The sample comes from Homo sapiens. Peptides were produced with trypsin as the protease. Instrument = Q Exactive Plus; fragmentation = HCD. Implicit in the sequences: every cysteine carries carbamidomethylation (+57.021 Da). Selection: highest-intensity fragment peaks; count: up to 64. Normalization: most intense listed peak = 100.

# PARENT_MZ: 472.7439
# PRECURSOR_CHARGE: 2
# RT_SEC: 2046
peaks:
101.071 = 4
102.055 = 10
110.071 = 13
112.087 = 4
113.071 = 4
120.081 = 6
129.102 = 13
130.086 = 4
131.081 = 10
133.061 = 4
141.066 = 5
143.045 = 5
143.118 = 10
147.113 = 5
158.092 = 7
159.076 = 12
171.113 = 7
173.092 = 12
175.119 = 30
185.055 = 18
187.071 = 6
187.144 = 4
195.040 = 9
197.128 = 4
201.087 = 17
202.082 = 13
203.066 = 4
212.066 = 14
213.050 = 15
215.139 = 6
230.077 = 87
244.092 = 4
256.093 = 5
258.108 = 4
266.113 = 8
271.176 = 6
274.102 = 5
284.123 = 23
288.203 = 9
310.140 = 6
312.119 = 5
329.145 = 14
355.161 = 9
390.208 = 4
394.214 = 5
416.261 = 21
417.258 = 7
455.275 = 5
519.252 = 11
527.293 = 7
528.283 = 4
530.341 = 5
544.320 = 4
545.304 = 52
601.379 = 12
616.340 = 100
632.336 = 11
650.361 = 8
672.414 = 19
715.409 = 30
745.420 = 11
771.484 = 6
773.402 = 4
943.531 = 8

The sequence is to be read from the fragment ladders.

The 2+ precursor ion, m/z 472.7439, has neutral mass 943.473 Da.

For the y series, read from the C-terminus and start from water plus a proton (19.018):
y1 175.119: +156.101 = R
y2 288.203: +113.084 = L/I
y3 416.261: +128.058 = Q
y4 545.304: +129.043 = E
y5 616.340: +71.036 = A
y6 715.409: +99.069 = V
How far from the last y ion to MH+? 229.07 = a mass that would fit D + N

b series | from N-terminus | start H+ (1.007):
b2 230.077: +229.070 = a mass that would fit D + N
b3 329.145: +99.068 = V

Result: {229.070}VAEQLR, incomplete where a mass is shown. Read L as L or I.

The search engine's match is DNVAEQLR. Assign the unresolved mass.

The gap of 229.070 is DN, calculated 229.070.
The peptide's calculated mass is 943.472 Da.

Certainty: 0.99
Assigned peaks:
616.340: y5
230.077: b2
545.304: y4
175.119: y1
715.409: y6
416.261: y3
201.087: int AE
213.050: b2-NH3
329.145: b3
212.066: b2-H2O
202.082: a2
173.092: int AE-CO
143.118: int VA-CO
102.055: immonium E
288.203: y2
158.092: y1-NH3
171.113: int VA
527.293: y4-H2O
271.176: y2-NH3
312.119: b3-NH3
101.071: immonium Q
112.087: immonium R-NH3
258.108: int EQ